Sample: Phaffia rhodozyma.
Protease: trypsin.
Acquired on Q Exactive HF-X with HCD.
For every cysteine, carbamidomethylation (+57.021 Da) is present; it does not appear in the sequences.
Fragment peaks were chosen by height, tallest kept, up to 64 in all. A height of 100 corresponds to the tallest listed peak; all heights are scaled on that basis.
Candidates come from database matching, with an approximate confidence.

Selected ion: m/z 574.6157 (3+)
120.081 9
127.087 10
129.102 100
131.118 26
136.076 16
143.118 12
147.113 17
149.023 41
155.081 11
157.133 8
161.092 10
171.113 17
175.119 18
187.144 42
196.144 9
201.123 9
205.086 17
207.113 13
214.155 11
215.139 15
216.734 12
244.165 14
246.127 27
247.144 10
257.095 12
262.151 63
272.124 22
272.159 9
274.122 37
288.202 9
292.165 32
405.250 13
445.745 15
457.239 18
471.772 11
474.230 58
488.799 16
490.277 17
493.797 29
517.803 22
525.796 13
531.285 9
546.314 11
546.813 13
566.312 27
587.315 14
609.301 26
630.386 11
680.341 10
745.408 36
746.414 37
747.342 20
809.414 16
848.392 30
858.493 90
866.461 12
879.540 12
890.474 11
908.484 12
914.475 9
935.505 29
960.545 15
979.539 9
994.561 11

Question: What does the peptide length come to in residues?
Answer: 14 residues in total.

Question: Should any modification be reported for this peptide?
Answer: Yep: a diglycine remnant of ubiquitin on K7.

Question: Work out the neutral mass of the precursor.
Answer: Evaluating 3 × (m/z − 1.00728) gives 1720.825 Da.

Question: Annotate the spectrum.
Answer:
- y1 +R, 175.12
- y2 +S, 262.15
- y5 +LPD, 587.32
- y6 +C, 747.34
- y7 +T, 848.39
- b2 +IC, 274.12
- a2, 246.13

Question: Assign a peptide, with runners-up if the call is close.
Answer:
#1 ICLSASK(gg)TCLPDSR [99%]
Further peaks fit a co-eluting peptide: YKIDVLSSPK, charge 2, m/z 575.33; its peaks: y1 147.11, y2 244.17, b2 292.17, b3 405.25, y6 630.39, y7 745.41, y8 858.49